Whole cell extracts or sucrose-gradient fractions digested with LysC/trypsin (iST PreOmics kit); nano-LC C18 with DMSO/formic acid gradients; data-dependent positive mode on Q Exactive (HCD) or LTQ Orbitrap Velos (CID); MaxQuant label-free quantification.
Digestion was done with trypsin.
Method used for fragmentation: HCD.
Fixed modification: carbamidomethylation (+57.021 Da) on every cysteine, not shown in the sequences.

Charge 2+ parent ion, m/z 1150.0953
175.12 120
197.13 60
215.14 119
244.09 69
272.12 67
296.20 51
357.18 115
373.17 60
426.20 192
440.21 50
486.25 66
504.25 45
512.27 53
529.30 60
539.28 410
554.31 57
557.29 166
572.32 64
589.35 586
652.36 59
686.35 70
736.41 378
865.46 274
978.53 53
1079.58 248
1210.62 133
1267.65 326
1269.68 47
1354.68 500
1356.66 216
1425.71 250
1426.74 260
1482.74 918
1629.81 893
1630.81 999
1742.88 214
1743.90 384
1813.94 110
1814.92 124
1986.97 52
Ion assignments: 175.12 = y1, 589.35 = y5, 736.41 = y6, 865.46 = y7, 978.53 = y8, 1079.58 = y9, 1210.62 = y10, 1267.65 = y11, 1354.68 = y12, 1425.71 = y13, 1482.74 = y14, 1629.81 = y15, 1742.88 = y16, 1813.94 = y17, 215.14 = b2, 486.25 = b5, 557.29 = b6, 572.32 = y5-NH3, 197.13 = b2-H2O, 296.20 = b3-H2O, 539.28 = b6-H2O, 652.36 = b7-H2O, 529.30 = a6, 244.09 = internal GDA, 272.12 = internal VGD, 357.18 = internal GDAL, 373.17 = internal TVGD, 1630.81 = y15 13C
Possible peptides: {"ITVGDALFGASGMTIEFPGFLR": "very high, 99%"}
Modifications: none
Calculated monoisotopic mass: 2298.1718 Da
Mass error: +1.8 ppm
Intensity explained: 83%
Organism: Bdellovibrio bacteriovorus